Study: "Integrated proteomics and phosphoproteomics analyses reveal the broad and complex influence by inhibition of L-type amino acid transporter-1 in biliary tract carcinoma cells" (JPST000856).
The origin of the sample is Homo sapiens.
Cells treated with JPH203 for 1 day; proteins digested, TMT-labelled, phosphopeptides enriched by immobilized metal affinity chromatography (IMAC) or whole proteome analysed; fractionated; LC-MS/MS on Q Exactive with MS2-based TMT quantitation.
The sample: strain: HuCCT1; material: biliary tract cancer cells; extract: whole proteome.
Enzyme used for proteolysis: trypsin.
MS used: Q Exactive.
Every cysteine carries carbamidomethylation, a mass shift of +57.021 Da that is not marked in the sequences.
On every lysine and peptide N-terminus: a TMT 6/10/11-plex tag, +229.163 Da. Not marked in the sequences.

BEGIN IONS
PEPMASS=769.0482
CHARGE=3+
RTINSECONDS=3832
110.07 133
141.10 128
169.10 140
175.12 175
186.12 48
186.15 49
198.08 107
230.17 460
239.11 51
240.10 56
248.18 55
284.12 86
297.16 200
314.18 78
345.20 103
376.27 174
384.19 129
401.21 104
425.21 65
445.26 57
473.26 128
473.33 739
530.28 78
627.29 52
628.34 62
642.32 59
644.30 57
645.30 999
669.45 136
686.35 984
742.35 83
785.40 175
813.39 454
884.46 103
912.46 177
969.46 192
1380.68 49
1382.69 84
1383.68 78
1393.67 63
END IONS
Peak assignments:
| m/z | ion |
|---|---|
| 175.12 | y1 +R |
| 401.21 | y3 +PE |
| 686.35 | y6 +PST |
| 969.46 | y9 +PAD |
| 1393.67 | y13 |
| 473.26 | b3 +GGQ[+0.9840] |
| 530.28 | b4 +G |
| 645.30 | b5 +D |
| 742.35 | b6 +P |
| 813.39 | b7 +A |
| 912.46 | b8 +V |
| 384.19 | y3-17 |
| 627.29 | b5-18 |
| 445.26 | a3 |
| 785.40 | a7 |
| 884.46 | a8 |
| 141.10 | internal PA-28 |
| 169.10 | internal PA |
| 284.12 | internal DPA |
| 297.16 | internal PAQ |
| 425.21 | internal PAQQ |
| 230.17 | tag ion |
Best candidate: GGQ[+0.9840]GDPAVPAQQPADPSTPER
Confidence in the match: moderate
Runners-up: none